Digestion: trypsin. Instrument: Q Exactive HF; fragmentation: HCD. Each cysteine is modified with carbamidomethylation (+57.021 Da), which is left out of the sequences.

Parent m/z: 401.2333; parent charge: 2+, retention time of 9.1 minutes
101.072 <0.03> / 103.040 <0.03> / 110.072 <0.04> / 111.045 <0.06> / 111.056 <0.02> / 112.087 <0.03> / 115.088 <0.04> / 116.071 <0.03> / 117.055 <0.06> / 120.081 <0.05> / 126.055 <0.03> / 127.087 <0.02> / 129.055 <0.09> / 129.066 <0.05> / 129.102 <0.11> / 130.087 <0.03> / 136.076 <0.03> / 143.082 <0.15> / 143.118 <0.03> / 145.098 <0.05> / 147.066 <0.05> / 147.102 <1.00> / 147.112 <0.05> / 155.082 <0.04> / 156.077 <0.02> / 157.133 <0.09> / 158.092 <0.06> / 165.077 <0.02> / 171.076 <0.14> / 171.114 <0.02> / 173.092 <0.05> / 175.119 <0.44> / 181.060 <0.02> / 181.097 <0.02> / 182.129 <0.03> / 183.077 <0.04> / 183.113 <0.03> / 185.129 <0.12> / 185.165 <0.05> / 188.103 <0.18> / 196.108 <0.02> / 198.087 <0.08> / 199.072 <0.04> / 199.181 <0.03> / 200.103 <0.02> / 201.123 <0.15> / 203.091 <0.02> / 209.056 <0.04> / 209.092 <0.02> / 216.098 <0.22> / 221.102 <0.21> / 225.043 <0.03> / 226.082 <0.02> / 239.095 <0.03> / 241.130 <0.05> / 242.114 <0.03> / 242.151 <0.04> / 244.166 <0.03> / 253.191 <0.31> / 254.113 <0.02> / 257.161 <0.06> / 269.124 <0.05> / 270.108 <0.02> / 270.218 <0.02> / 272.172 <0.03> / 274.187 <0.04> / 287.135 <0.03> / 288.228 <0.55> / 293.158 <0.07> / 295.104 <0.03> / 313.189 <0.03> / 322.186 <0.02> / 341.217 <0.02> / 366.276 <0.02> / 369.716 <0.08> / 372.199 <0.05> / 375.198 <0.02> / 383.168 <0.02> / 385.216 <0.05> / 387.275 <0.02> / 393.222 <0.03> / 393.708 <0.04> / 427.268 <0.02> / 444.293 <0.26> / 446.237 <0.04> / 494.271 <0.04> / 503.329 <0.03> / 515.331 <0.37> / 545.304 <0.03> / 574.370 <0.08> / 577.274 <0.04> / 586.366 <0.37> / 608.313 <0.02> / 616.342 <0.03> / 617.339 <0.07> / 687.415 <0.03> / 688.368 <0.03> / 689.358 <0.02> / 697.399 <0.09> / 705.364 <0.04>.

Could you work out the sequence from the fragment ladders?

The precursor sits at m/z 401.2333 with charge 2+, so the neutral mass is 800.452 Da.

The y series is read from the C-terminus and starts from water plus a proton (19.018):
y1 175.119: +156.101 = R
y2 274.187: +99.068 = V
y3 387.275: +113.088 = L/I
y4 444.293: +57.018 = G
y5 515.331: +71.038 = A
y6 586.366: +71.035 = A
y7 687.415: +101.049 = T
What is left from the last y ion to MH+: 114.04 = N

b ladder from the N-terminus, baseline proton = 1.007:
b2 216.098: +215.091 = a mass that would fit N + T, or Q + S
b3 287.135: +71.037 = A

Record: peptide NTAAGLVR, matched; mass 800.450 Da, calculated. Caveat: nothing in these steps tells L from I.

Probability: 0.99
Annotated peaks: 175.119 is y1; 586.366 is y6; 515.331 is y5; 444.293 is y4; 216.098 is b2; 188.103 is a2; 198.087 is b2-H2O; 158.092 is y1-NH3; 257.161 is y2-NH3; 269.124 is b3-H2O; 274.187 is y2; 242.151 is internal AGL; 199.072 is b2-NH3; 287.135 is b3; 313.189 is internal AAGL; 112.087 is R-NH3 immonium; 687.415 is y7; 200.103 is internal AAG; 427.268 is y4-NH3; 341.217 is internal AGLV; 387.275 is y3; 270.108 is b3-NH3